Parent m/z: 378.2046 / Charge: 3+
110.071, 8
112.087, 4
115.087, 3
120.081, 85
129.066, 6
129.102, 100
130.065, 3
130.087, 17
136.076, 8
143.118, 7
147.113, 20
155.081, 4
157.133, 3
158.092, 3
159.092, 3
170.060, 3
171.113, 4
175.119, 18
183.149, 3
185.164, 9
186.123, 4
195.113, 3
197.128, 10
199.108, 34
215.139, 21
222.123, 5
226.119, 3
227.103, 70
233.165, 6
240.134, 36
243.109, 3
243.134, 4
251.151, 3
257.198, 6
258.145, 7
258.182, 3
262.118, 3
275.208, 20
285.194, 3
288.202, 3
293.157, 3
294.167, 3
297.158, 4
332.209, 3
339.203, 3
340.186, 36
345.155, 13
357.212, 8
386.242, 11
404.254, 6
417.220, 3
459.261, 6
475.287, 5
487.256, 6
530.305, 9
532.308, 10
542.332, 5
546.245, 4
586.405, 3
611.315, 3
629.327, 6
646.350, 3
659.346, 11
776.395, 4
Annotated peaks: immonium F 120.081 | int(GA) 129.066 | y1-H2O 129.102 | y1-NH3 130.087 | y1 147.113 | a2 199.108 | int(EL-CO) 215.139 | b2 227.103 | int(NGA) 243.109 | int(EL) 243.134 | y2-H2O 257.198 | y5-NH3^2 258.145 | y2-NH3 258.182 | int(FN) 262.118 | y2 275.208 | b3 340.186 | y3-H2O 386.242 | y3 404.254 | a4 459.261 | y4 475.287 | b4 487.256 | y5 532.308 | y6-NH3 629.327 | y6 646.350 | y7-NH3 776.395
Possible sequences:
1. PELFNGAEKK: secure
PTMs: none
Formula: C51H81N13O16
Precursor error: -0.4 ppm
Matched intensity: 68%
Bond coverage: 8 of 9
Neutral mass: 1131.592 Da

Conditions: Sample details: run type: standard. MS/MS fragmentation: HCD. Material: synthetic peptides.